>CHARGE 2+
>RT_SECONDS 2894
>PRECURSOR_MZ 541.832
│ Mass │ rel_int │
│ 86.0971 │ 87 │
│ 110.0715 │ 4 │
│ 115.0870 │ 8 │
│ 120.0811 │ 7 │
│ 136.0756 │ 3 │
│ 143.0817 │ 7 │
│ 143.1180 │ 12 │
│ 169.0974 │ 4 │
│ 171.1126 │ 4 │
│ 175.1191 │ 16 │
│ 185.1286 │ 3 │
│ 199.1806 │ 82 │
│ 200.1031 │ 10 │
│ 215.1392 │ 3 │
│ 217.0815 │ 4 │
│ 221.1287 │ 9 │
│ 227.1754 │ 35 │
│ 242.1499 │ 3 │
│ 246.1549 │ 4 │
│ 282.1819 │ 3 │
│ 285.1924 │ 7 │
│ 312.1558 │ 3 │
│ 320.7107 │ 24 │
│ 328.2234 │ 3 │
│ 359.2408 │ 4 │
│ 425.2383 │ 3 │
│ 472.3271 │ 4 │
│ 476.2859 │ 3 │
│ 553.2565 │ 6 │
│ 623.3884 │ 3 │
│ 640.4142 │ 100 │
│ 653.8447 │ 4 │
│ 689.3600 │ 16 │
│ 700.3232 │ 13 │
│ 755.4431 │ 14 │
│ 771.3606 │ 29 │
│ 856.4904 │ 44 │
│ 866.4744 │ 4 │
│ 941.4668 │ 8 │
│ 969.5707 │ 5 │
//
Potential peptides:
1) LLTDPALLAR: 0.99
PTMs: none | Calculated monoisotopic mass: 1081.6495 Da | Bonds covered: 8 of 9 | Protein match: ATP-dependent DNA helicase (FRAAL3805, Q0RJ65) | Organism: Frankia alni | Neutral mass: 1081.649 Da
Marked peaks: 86.0971 imm. L/I | 169.0974 int(PA) | 175.1191 y1 | 185.1286 int(AL) | 199.1806 a2 | 215.1392 int(LT) | 217.0815 int(TD) | 227.1754 b2 | 246.1549 y2 | 282.1819 int(PAL) | 320.7107 y6^2+ | 328.2234 b3 | 359.2408 y3 | 425.2383 b4-H2O | 472.3271 y4 | 476.2859 y9-H2O^2+ | 623.3884 y6-NH3 | 640.4142 y6 | 755.4431 y7 | 856.4904 y8 | 969.5707 y9

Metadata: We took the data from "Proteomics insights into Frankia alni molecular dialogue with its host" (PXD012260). Sampled organism(s): Frankia alni ACN14a. Experimental condition: strain: ACN14a. The enzyme used for digestion was trypsin. The mass spectrometer was Q Exactive.